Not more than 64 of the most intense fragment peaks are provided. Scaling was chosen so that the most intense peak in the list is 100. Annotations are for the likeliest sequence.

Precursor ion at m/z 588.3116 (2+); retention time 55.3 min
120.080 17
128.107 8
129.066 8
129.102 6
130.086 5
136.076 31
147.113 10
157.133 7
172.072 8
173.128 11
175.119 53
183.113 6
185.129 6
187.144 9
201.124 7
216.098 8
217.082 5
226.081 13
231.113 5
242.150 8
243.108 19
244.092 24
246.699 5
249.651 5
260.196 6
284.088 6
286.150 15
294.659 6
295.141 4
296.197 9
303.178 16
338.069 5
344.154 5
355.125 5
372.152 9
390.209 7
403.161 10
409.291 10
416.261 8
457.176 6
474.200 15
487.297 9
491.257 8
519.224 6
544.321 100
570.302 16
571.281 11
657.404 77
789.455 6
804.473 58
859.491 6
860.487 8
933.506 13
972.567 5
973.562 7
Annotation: {"y(1)": 175.119, "y(2)": 303.178, "y(3)": 416.261, "y(4)": 487.297, "y(5)": 544.321, "y(6)": 657.404, "y(7)": 804.473, "y(8)": 933.506, "b(2)": 129.066, "b(3)": 243.108, "b(4)": 372.152, "b(5)": 519.224, "y(2)-NH3": 286.150, "b(3)-NH3": 226.081, "b(4)-NH3": 355.125, "a(4)": 344.154, "int AI-CO": 157.133, "int GN": 172.072, "int AI": 185.129, "int NE-CO": 216.098, "int IQ": 242.150, "int NE": 244.092, "imm. F": 120.080}
Candidate: AGNEFLGAIQR, 99%
Mods: none
Theoretical neutral mass: 1174.6095 Da
Mass error: -0.7 ppm
Intensity explained: 65%
Bond coverage: 9 of 10
Source protein: Uncharacterized protein (PTSG_10392, F2UR63)
Residues: 1555-1565
Measured neutral mass: 1174.609 Da

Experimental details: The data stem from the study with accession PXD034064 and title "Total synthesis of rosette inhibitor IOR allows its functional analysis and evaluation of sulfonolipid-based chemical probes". Proteolysis was carried out with trypsin.